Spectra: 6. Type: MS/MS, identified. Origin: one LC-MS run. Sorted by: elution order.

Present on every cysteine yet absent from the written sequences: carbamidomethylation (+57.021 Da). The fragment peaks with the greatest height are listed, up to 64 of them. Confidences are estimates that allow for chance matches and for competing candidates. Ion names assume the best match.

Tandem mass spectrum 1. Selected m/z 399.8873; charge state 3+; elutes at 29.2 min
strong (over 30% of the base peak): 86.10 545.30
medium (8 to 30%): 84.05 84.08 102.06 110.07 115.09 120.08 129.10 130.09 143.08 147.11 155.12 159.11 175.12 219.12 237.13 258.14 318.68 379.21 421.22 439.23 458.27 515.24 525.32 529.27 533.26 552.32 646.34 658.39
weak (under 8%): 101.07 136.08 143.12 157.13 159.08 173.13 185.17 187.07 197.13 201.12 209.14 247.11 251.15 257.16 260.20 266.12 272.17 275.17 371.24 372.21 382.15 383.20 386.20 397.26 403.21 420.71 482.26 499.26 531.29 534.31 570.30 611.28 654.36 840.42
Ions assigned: 147.11 = y1, 275.17 = y2, 533.26 = y4, 646.34 = y5, 237.13 = b2, 439.23 = b4, 552.32 = b5, 129.10 = y1-H2O, 130.09 = y1-NH3, 257.16 = y2-H2O, 258.14 = y2-NH3, 386.20 = y3-H2O, 515.24 = y4-H2O, 421.22 = b4-H2O, 209.14 = a2, 84.05 = imm E-H2O, 84.08 = imm K-NH3, 86.10 = imm L/I, 101.07 = imm Q, 102.06 = imm E, 110.07 = imm H
Possible sequences:
  HVTTLIEEQK, 0.99

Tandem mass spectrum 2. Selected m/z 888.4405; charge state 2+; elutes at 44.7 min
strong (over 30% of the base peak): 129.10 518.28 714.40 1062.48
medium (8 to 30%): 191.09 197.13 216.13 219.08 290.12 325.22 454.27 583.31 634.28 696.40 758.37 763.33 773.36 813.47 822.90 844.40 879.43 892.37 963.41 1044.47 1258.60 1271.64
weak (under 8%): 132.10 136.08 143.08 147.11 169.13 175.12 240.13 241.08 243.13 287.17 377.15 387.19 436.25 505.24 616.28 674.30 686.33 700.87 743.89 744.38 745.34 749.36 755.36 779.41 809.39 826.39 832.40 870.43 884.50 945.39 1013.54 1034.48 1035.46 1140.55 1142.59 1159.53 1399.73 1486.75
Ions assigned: 132.10 = y1, 518.28 = y4, 714.40 = y6, 813.47 = y7, 884.50 = y8, 1013.54 = y9, 1142.59 = y10, 1271.64 = y11, 1399.73 = y12, 1486.75 = y13, 743.89 = y13++, 779.41 = y14++, 219.08 = b2, 290.12 = b3, 377.15 = b4, 505.24 = b5, 634.28 = b6, 763.33 = b7, 892.37 = b8, 963.41 = b9, 1062.48 = b10, 1159.53 = b11, 1258.60 = b12, 758.37 = b14++, 822.90 = b15++, 243.13 = y2-H2O, 696.40 = y6-H2O, 616.28 = b6-H2O, 945.39 = b9-H2O, 1044.47 = b10-H2O, 749.36 = b14-H2O++, 191.09 = a2, 1034.48 = a10, 879.43 = precursor-H2O++, 169.13 = internal VP-CO, 197.13 = internal VP, 216.13 = internal SK, 287.17 = internal ASK, 325.22 = internal PVK, 387.19 = internal KEE, 454.27 = internal PVKE, 583.31 = internal PVKEE, 744.38 = y13++ 13C
Possible sequences:
  SMASKEEEAVPVKEEL, 0.99

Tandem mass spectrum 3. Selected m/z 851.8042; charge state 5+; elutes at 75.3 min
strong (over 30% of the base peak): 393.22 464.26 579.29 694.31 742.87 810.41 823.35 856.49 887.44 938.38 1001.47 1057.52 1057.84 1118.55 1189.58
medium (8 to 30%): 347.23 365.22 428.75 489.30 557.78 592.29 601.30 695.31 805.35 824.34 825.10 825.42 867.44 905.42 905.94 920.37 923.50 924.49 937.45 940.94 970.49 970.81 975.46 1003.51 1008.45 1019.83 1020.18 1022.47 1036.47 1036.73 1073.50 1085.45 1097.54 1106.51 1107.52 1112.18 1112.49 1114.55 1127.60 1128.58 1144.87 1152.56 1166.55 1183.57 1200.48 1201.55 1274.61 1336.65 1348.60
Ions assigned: 393.22 = y3, 464.26 = y4, 579.29 = y5, 694.31 = y6, 823.35 = y7, 938.38 = y8, 1085.45 = y9, 1200.48 = y10, 1001.47 = y17++, 1106.51 = y19++, 1073.50 = y27+++, 810.41 = b7, 923.50 = b8, 1152.56 = b10, 905.42 = b15++, 940.94 = b16++, 1022.47 = b17++, 1057.52 = b27+++, 1144.87 = b29+++, 805.35 = y7-H2O, 920.37 = y8-H2O, 1097.54 = y19-H2O++, 1118.55 = b19-H2O++
Possible sequences:
  INDRPVDINDYEDLHAYPIKKPDSVFDFDEDDAFAR, 0.90

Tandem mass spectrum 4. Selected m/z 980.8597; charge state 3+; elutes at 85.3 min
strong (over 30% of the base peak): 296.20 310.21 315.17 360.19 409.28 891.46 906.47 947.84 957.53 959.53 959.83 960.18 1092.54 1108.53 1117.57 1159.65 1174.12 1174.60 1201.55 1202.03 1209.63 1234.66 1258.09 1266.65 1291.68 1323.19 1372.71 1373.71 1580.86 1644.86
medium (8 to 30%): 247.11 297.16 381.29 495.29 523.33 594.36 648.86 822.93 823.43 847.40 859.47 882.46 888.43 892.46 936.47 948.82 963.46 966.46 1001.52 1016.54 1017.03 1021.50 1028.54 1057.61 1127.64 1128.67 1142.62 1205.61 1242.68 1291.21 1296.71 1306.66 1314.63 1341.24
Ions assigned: 906.47 = y7, 1021.50 = y8, 1092.54 = y9, 1205.61 = y10, 1306.66 = y11, 1644.86 = y14, 822.93 = y14++, 891.46 = y15++, 1016.54 = y17++, 1117.57 = y19++, 1174.12 = y20++, 1209.63 = y21++, 1266.65 = y22++, 1323.19 = y23++, 1372.71 = y24++, 947.84 = y25+++, 296.20 = b3, 409.28 = b4, 523.33 = b5, 594.36 = b6, 1159.65 = b11, 1296.71 = b12, 648.86 = b12++, 315.17 = y5-NH3++, 1028.54 = y9-CH4SO, 1580.86 = y14-CH4SO, 882.46 = y15-H2O++, 1234.66 = y22-CH4SO++, 1142.62 = b11-NH3, 859.47 = b16-H2O++, 381.29 = a4, 959.53 = precursor-CH4SO+++, 310.21 = internal PVI, 495.29 = internal PVINA, 823.43 = y14++ 13C
Possible sequences:
  VPVINALSDLHHPLQTLADLM(ox)TIQER, 0.99

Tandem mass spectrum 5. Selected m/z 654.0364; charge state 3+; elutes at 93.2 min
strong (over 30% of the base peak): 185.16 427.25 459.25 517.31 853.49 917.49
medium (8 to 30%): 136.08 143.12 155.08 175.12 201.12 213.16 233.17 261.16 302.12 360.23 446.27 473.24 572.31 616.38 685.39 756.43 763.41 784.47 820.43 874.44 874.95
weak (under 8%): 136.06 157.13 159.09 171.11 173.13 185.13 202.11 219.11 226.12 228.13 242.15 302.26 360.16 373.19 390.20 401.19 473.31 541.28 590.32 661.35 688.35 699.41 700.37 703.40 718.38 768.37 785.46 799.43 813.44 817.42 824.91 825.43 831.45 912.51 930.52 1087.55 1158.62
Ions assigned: 175.12 = y1, 446.27 = y4, 517.31 = y5, 616.38 = y6, 763.41 = y7, 820.43 = y8, 917.49 = y9, 459.25 = y9++, 1158.62 = y12, 213.16 = b2, 360.23 = b3, 473.31 = b4, 703.40 = b6, 699.41 = y7-CH4SO, 756.43 = y8-CH4SO, 853.49 = y9-CH4SO, 427.25 = y9-CH4SO++, 685.39 = b6-H2O, 784.47 = b7-H2O, 912.51 = b9-H2O, 185.16 = a2, 143.12 = internal VA-CO, 155.08 = internal PG, 171.11 = internal VA, 173.13 = internal TV-CO, 201.12 = internal TV, 228.13 = internal VAG, 233.17 = internal IF-CO, 242.15 = internal AGI, 261.16 = internal IF, 302.12 = internal PGM(ox), 390.20 = internal FLE, 401.19 = internal PGM(ox)V
Possible sequences:
  VIFLETVAGIPGM(ox)VAGTLR, 0.99

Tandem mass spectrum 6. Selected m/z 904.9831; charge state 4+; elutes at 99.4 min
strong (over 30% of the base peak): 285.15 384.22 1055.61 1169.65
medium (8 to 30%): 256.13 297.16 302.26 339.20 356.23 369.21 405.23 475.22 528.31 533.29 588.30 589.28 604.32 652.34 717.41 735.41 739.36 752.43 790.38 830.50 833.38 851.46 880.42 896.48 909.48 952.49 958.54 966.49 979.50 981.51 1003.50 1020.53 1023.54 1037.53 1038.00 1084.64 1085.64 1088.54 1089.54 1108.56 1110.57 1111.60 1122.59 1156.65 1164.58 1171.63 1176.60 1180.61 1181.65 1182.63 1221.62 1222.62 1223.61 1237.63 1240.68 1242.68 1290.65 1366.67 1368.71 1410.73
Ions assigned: 405.23 = y3, 533.29 = y4, 604.32 = y5, 717.41 = y6, 1055.61 = y9, 528.31 = y9++, 1169.65 = y10, 1240.68 = y11, 285.15 = b3, 384.22 = b4, 752.43 = b8, 735.41 = b8-NH3, 356.23 = a4, 256.13 = internal PSA, 339.20 = internal PQL, 369.21 = internal PSAL
Possible sequences:
  NLGVPSALPGQAAGGLSGLGAAGAGGFQANPQLLAQVMR, 0.90

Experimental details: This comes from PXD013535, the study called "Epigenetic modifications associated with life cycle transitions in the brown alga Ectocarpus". Organism: Ectocarpus siliculosus. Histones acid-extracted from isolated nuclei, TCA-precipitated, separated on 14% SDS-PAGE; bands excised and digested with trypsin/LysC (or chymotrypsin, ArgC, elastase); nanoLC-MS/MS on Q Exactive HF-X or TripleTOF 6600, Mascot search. Proteolysis: trypsin. Instrument and fragmentation method: Q Exactive HF-X, HCD.